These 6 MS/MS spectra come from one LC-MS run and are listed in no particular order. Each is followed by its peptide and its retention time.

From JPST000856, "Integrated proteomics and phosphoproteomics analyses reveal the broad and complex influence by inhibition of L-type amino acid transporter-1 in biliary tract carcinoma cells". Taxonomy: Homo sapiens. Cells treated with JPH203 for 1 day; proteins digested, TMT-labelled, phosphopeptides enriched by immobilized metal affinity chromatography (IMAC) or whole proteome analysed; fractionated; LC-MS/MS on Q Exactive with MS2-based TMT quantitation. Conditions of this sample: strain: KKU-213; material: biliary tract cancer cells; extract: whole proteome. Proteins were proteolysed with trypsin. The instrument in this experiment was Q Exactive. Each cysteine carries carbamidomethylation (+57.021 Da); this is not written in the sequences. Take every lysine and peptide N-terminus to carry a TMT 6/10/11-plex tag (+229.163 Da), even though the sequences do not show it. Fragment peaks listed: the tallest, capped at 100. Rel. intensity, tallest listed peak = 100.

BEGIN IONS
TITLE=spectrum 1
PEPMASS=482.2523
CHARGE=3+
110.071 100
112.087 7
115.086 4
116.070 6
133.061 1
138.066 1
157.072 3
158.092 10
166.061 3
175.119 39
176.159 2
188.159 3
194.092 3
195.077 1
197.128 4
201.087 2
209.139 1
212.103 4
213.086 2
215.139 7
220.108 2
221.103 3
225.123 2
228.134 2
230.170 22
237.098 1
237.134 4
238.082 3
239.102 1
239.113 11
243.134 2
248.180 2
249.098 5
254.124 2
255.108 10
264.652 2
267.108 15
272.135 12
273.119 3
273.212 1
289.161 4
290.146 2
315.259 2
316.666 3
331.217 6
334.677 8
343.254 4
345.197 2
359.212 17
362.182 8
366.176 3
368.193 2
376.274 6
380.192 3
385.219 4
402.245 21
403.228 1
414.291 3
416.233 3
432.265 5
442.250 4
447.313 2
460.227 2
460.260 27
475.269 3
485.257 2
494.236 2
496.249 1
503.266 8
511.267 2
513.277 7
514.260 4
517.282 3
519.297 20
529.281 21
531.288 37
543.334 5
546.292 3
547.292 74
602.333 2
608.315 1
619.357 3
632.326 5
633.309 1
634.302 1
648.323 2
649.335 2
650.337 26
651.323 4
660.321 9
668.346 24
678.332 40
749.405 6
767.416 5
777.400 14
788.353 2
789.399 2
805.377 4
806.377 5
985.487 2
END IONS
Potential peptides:
1. ETSMVHELNR | 99%
Ion assignments: [(110.071, "imm(H)"), (112.087, "imm(R-NH3)"), (158.092, "y1-NH3"), (175.119, "y1"), (209.139, "internal VH-CO"), (215.139, "internal EL-CO"), (225.123, "internal EL-H2O"), (228.134, "internal LN"), (230.170, "intact tag"), (237.134, "internal VH"), (239.113, "internal HE-CO"), (243.134, "internal EL"), (249.098, "internal HE-H2O"), (267.108, "internal HE"), (272.135, "y2-NH3"), (289.161, "y2"), (331.217, "a1"), (334.677, "y5(2+)"), (359.212, "b1"), (362.182, "internal HEL-H2O"), (366.176, "internal VHE"), (380.192, "internal HEL"), (385.219, "y3-NH3"), (402.245, "y3"), (432.265, "a2"), (442.250, "b2-H2O"), (460.260, "b2"), (494.236, "internal HELN"), (513.277, "y4-H2O"), (514.260, "y4-NH3"), (519.297, "a3"), (529.281, "b3-H2O"), (531.288, "y4"), (547.292, "b3"), (650.337, "y5-H2O"), (651.323, "y5-NH3"), (660.321, "b4-H2O"), (668.346, "y5"), (678.332, "b4"), (749.405, "y6-H2O"), (767.416, "y6"), (777.400, "b5"), (985.487, "y8")]
Eluted at 58.5 min

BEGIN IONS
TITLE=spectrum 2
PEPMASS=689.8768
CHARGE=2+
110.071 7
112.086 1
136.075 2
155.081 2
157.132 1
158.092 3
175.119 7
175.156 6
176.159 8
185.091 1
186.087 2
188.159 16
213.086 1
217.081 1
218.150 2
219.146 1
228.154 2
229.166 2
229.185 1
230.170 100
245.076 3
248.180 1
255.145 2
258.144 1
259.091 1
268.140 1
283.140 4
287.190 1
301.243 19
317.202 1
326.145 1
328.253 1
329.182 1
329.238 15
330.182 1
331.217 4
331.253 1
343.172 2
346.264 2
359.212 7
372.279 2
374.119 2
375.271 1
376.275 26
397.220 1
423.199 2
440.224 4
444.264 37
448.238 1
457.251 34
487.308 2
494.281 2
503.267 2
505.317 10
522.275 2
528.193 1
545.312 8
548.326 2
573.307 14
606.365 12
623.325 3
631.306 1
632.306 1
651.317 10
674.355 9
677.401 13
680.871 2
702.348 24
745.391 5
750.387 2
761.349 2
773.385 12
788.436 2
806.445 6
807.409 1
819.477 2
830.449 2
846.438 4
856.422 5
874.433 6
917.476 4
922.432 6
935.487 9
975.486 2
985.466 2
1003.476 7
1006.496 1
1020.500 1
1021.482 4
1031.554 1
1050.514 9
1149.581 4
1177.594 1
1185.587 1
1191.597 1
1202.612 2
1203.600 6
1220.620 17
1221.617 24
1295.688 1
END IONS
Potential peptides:
1. VDEEATEK | 99%
Ion assignments: [(230.170, "intact tag"), (301.243, "a1"), (329.238, "b1"), (374.119, "internal DEE"), (376.275, "y1"), (444.264, "b2"), (487.308, "y2-H2O"), (505.317, "y2"), (545.312, "a3"), (573.307, "b3"), (606.365, "y3"), (674.355, "a4"), (677.401, "y4"), (680.871, "parent-H2O(2+)"), (702.348, "b4"), (745.391, "a5"), (773.385, "b5"), (788.436, "y5-H2O"), (806.445, "y5"), (846.438, "a6"), (856.422, "b6-H2O"), (874.433, "b6"), (917.476, "y6-H2O"), (935.487, "y6"), (975.486, "a7"), (985.466, "b7-H2O"), (1003.476, "b7"), (1050.514, "y7")]
Eluted at 56.0 min

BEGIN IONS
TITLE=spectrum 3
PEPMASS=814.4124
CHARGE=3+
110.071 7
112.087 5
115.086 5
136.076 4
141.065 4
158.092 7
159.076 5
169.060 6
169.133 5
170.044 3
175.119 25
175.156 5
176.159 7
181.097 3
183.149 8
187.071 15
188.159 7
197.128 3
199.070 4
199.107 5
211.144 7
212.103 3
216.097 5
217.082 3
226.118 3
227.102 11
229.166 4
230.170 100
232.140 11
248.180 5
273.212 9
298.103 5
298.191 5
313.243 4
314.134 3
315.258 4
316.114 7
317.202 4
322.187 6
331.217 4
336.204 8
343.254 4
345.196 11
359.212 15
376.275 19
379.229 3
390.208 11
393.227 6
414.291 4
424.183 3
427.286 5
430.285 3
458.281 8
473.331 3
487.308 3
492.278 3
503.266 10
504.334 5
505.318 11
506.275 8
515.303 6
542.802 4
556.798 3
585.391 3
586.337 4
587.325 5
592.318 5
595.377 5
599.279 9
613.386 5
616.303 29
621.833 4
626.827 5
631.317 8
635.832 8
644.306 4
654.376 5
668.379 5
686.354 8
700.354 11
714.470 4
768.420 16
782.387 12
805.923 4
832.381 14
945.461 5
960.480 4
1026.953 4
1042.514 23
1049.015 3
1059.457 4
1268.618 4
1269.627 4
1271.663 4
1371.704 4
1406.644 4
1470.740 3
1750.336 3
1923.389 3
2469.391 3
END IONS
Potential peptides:
1. DGLRNPETASEPLSEPESQR | 99%
Ion assignments: [(112.087, "imm(R-NH3)"), (158.092, "y1-NH3"), (175.119, "y1"), (230.170, "intact tag"), (314.134, "internal SEP"), (317.202, "a1"), (336.204, "b4(2+)"), (345.196, "b1"), (390.208, "y3"), (393.227, "b5(2+)"), (487.308, "a3"), (506.275, "b7(2+)"), (515.303, "b3"), (556.798, "b8(2+)"), (592.318, "b9(2+)"), (599.279, "y5-NH3"), (616.303, "y5"), (626.827, "b10-H2O(2+)"), (635.832, "b10(2+)"), (654.376, "b4-NH3"), (700.354, "b11(2+)"), (768.420, "b5-NH3"), (832.381, "y7"), (945.461, "y8"), (1042.514, "y9"), (1049.015, "y19(2+)")]
Eluted at 69.0 min

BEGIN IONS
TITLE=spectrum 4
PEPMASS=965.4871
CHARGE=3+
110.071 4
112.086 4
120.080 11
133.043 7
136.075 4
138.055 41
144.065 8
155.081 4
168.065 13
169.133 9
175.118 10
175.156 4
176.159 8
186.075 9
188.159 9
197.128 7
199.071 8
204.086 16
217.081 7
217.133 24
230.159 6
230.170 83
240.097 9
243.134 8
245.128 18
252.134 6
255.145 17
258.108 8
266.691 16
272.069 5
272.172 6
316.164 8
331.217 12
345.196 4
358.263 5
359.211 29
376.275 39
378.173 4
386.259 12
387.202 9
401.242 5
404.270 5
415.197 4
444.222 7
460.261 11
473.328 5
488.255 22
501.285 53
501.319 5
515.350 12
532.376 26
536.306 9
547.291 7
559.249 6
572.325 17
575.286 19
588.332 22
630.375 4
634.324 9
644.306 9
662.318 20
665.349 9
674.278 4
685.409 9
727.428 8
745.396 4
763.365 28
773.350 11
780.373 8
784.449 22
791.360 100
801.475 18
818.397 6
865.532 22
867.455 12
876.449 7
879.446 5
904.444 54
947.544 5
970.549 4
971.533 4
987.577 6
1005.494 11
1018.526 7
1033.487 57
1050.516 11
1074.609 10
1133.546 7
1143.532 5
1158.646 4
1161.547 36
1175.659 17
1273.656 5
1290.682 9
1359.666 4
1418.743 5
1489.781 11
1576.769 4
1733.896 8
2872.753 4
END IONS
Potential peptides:
1. EESSELEQPFAQDTSSVGPDRK | 99%
Ion assignments: [(112.086, "imm(R-NH3)"), (120.080, "imm(F)"), (155.081, "internal GP"), (199.071, "internal ES-H2O"), (217.081, "internal ES"), (217.133, "internal PF-CO"), (230.170, "intact tag"), (240.097, "internal EQ-H2O"), (243.134, "internal EL"), (245.128, "internal PF"), (258.108, "internal EQ"), (266.691, "y2(2+)"), (316.164, "internal PFA"), (331.217, "a1"), (358.263, "y1-H2O"), (359.211, "b1"), (376.275, "y1"), (401.242, "y5(2+)"), (444.222, "internal QPFA"), (460.261, "a2"), (488.255, "b2"), (515.350, "y2-NH3"), (532.376, "y2"), (547.291, "a3"), (559.249, "internal PFAQD"), (575.286, "b3"), (588.332, "y9(2+)"), (630.375, "y3-NH3"), (634.324, "a4"), (644.306, "b4-H2O"), (662.318, "b4"), (727.428, "y4-NH3"), (745.396, "y12(2+)"), (763.365, "a5"), (773.350, "b5-H2O"), (784.449, "y5-NH3"), (791.360, "b5"), (801.475, "y5"), (867.455, "y14(2+)"), (876.449, "a6"), (904.444, "b6"), (970.549, "y7-NH3"), (987.577, "y7"), (1005.494, "a7"), (1033.487, "b7"), (1074.609, "y8"), (1133.546, "a8"), (1143.532, "b8-H2O"), (1161.547, "b8"), (1175.659, "y9"), (1273.656, "y10-NH3"), (1290.682, "y10"), (1418.743, "y11"), (1489.781, "y12"), (1733.896, "y14")]
Eluted at 87.9 min

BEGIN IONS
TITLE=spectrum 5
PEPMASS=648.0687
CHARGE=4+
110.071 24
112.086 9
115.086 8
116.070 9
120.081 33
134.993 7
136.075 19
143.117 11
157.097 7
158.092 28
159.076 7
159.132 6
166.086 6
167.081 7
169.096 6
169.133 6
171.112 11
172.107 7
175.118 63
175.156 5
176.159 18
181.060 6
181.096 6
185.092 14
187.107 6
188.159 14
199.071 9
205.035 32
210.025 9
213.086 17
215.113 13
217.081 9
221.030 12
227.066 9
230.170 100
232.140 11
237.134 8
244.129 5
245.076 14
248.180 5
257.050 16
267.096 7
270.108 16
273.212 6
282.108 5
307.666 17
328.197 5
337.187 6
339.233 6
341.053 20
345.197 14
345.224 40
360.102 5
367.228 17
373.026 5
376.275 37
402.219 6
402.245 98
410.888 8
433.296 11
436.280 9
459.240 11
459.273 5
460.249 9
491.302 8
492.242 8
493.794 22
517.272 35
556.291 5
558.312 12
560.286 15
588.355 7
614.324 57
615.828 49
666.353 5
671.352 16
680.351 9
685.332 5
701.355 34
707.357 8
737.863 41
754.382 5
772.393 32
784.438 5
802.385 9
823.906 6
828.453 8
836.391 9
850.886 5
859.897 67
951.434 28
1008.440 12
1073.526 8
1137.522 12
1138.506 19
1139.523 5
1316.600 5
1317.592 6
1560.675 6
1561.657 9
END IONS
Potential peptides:
1. HFKDEDEDEDVASPDGLGR | 99%
Ion assignments: [(110.071, "imm(H)"), (112.086, "imm(R-NH3)"), (120.081, "imm(F)"), (143.117, "internal VA-CO"), (157.097, "internal SP-CO"), (158.092, "y1-NH3"), (159.076, "internal AS"), (167.081, "internal SP-H2O"), (171.112, "internal VA"), (175.118, "y1"), (185.092, "internal SP"), (213.086, "internal PD"), (215.113, "y2-NH3"), (217.081, "internal DE-CO"), (227.066, "internal DE-H2O"), (230.170, "intact tag"), (232.140, "y2"), (245.076, "internal DE"), (270.108, "internal PDG"), (307.666, "y6(2+)"), (328.197, "y3-NH3"), (339.233, "a1"), (345.224, "y3"), (360.102, "internal DED"), (367.228, "b1"), (402.245, "y4"), (410.888, "b6(3+)"), (436.280, "b3(2+)"), (492.242, "b8(3+)"), (493.794, "b4(2+)"), (517.272, "y5"), (558.312, "b5(2+)"), (614.324, "y6"), (615.828, "b6(2+)"), (680.351, "b7(2+)"), (701.355, "y7"), (737.863, "b8(2+)"), (754.382, "y8-H2O"), (772.393, "y8"), (802.385, "b9(2+)"), (850.886, "b10-H2O(2+)"), (859.897, "b10(2+)")]
Probable second peptide in the scan: DGSAFEDGLR/2 at m/z 648.32, with b2 402.219, y4 460.249, b4 560.286, b5 707.357, b6 836.391, b8 1008.440
Eluted at 73.5 min

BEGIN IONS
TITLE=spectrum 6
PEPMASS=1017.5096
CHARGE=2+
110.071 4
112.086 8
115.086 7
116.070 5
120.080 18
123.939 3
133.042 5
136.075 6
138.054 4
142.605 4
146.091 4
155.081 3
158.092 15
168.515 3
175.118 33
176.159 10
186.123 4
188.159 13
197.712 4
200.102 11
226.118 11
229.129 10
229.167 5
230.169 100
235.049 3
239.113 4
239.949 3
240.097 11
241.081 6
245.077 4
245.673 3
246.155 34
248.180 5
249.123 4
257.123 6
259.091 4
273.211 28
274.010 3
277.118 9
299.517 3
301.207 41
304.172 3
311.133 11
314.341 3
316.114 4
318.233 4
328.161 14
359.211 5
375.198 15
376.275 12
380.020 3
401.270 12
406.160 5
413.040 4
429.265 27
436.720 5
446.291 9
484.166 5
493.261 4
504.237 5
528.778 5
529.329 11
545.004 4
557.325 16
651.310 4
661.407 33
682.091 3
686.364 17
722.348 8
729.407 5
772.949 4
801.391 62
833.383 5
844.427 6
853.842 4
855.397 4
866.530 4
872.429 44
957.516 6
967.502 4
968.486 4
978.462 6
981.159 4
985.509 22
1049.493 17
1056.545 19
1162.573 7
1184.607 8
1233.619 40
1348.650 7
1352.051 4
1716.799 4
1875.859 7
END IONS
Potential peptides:
1. AQQEDALAQQAFEEAR | 99%
Ion assignments: [(112.086, "imm(R-NH3)"), (120.080, "imm(F)"), (158.092, "y1-NH3"), (175.118, "y1"), (200.102, "internal AQ"), (229.129, "y2-NH3"), (230.169, "intact tag"), (241.081, "internal EE-H2O"), (245.077, "internal ED"), (246.155, "y2"), (249.123, "internal FE-CO"), (257.123, "internal QQ"), (259.091, "internal EE"), (273.211, "a1"), (277.118, "internal FE"), (301.207, "b1"), (316.114, "internal EDA"), (328.161, "internal AQQ"), (375.198, "y3"), (401.270, "a2"), (406.160, "internal FEE"), (429.265, "b2"), (504.237, "y4"), (529.329, "a3"), (557.325, "b3"), (651.310, "y5"), (686.364, "b4"), (722.348, "y6"), (801.391, "b5"), (833.383, "y7-NH3"), (855.397, "b6-NH3"), (872.429, "b6"), (957.516, "a7"), (967.502, "b7-H2O"), (968.486, "b7-NH3"), (978.462, "y8"), (985.509, "b7"), (1049.493, "y9"), (1056.545, "b8"), (1162.573, "y10"), (1184.607, "b9"), (1233.619, "y11"), (1348.650, "y12")]
Eluted at 97.1 min